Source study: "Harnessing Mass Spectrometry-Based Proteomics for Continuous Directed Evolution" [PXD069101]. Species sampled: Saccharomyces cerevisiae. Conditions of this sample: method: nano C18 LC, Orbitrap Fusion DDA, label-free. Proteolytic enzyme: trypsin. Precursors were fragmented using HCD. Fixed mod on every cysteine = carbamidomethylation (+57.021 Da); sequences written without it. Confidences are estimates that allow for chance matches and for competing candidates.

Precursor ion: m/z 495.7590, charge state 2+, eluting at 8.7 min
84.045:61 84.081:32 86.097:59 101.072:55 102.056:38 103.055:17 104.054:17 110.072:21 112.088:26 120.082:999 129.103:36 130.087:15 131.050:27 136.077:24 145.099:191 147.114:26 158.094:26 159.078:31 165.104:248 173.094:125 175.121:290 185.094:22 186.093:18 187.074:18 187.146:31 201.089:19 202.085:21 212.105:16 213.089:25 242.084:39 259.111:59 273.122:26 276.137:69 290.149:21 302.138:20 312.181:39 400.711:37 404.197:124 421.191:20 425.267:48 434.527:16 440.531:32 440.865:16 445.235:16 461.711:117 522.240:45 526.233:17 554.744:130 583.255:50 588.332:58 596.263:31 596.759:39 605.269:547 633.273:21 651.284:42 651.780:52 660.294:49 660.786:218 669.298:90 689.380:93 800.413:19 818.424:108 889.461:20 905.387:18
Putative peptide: TAETYLHR
Match probability: 99%
Calculated mass: 989.4930 Da
Precursor error: +10.5 ppm
Share of listed intensity explained: 27%
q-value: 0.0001
Source protein: ATP-dependent RNA helicase DHH1 (DHH1, P39517)
Protein's organism: Saccharomyces cerevisiae
Stretches of unproven order: none
Assigned peaks: 84.045 is immonium E-18 | 86.097 is immonium L/I | 102.056 is immonium E | 110.072 is immonium H | 112.088 is immonium R-17 | 136.077 is immonium Y | 145.099 is a2 | 158.094 is y1-17 | 173.094 is b2 | 175.121 is y1 | 302.138 is b3 | 312.181 is y2 | 400.711 is y6-18(2+) | 425.267 is y3 | 445.235 is y7(2+) | 588.332 is y4 | 689.380 is y5 | 800.413 is y6-18 | 818.424 is y6 | 889.461 is y7